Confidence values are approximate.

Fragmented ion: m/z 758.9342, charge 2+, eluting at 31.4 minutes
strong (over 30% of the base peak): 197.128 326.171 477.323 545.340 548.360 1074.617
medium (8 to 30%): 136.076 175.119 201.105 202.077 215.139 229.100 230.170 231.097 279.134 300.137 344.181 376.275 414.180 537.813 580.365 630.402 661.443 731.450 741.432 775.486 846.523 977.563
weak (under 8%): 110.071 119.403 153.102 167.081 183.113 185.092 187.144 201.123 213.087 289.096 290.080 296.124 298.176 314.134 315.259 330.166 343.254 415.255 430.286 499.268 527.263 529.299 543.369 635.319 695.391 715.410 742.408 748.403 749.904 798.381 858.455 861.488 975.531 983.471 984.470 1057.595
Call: ITEVPMANLATK[+229.1629]
Assignment confidence: firm, 99%
Competing matches: none
Modified residues: a TMT 6/10/11-plex tag on K12 | Calculated mass: 1515.8534 Da | Precursor mass error: +0.3 ppm | Matched intensity: 67% | Bonds covered: 10 of 11 | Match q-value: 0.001 | Observed mass: 1515.854 Da
Annotated peaks: {"a2": 187.144, "b2-H2O": 197.128, "PM-CO internal": 201.105, "TE-H2O internal": 213.087, "b2": 215.139, "PM internal": 229.100, "cleaved tag": 230.170, "TE internal": 231.097, "PMA internal": 300.137, "b3-H2O": 326.171, "TEV internal": 330.166, "b3": 344.181, "y1": 376.275, "PMAN internal": 414.180, "y6-NH3^2+": 415.255, "y2": 477.323, "PMANL internal": 527.263, "y8-NH3^2+": 529.299, "y8^2+": 537.813, "y3": 548.360, "y4": 661.443, "y5": 775.486, "y6": 846.523, "y7": 977.563, "y8-NH3": 1057.595, "y8": 1074.617}

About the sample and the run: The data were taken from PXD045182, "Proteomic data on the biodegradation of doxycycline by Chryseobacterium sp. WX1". Taxonomy: Chryseobacterium sp. P567. Sample conditions: strain: WX1; material: cells; time: 24 h; medium: doxycycline degradation medium. The proteins had been digested by trypsin. Note that the data were acquired on Orbitrap Exploris 480 with HCD fragmentation.